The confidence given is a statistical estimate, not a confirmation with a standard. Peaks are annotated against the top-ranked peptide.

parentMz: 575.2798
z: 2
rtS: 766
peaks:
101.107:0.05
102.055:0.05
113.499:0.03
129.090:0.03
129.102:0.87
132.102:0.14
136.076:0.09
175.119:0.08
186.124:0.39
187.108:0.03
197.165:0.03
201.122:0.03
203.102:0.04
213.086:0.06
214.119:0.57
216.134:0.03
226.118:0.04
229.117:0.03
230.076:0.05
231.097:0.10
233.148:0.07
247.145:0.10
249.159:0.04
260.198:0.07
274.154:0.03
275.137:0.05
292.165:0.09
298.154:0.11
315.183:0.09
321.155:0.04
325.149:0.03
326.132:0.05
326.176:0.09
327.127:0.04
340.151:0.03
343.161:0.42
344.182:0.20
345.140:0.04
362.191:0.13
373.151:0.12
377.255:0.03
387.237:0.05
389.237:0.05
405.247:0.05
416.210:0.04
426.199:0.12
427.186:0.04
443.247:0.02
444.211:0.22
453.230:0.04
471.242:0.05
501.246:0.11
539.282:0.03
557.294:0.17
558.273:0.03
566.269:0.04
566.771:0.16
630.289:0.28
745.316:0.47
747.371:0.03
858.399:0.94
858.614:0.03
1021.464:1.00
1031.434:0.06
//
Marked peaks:
y1 175.119
y3 501.246
y4 630.289
y5 745.316
y6 858.399
y7 1021.464
b2 292.165
b3 405.247
y2-NH3 321.155
b2-H2O 274.154
b2-NH3 275.137
b3-H2O 387.237
a1 101.107
a3 377.255
prec-NH3++ 566.771
internal ID-CO 201.122
internal ID 229.117
Imm-E 102.055
Imm-Y 136.076
Suggested sequence: KYIDEYYR
Match probability: 90%
Molecular formula: C54H76N12O16
Theoretical neutral mass: 1148.5502 Da
Error: -4.5 ppm
Explained intensity: 42%
Cleavages seen: 6 of 7
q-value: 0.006
Observed mass: 1148.545 Da
Order taken from the database: none

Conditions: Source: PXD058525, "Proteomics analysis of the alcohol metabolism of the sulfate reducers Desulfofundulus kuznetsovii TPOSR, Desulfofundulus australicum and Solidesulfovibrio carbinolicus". Recorded for this sample: organism: Desulfofundulus kuznetsovii; strain: TPOSR; material: cells; genotype: wild type; treatment: electron donor: lactate (control); dose: 20 mM; time: mid-exponential phase; setting: 55 °C. Protease used: trypsin. Fragmentation: HCD; instrument: Orbitrap Exploris 480.